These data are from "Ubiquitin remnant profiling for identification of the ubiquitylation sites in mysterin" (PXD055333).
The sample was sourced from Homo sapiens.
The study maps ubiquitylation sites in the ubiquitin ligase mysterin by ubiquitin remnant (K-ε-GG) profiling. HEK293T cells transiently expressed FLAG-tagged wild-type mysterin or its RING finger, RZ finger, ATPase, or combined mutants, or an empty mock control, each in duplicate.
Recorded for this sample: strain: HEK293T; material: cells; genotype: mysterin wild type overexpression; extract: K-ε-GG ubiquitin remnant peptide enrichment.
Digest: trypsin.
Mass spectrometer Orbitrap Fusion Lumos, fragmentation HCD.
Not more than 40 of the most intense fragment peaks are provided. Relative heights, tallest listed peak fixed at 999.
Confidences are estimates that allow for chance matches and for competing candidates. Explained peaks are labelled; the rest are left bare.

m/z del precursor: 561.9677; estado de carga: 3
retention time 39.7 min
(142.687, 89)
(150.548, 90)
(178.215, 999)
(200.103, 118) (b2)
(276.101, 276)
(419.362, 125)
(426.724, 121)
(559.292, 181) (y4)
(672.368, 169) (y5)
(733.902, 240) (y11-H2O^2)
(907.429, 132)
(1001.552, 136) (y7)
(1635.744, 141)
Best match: AQQQLNSK(gg)LQQQR
Match probability: 0.90
Not ruled out: none
Monoisotopic mass: 1682.8812 Da; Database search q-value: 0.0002; Organism: Homo sapiens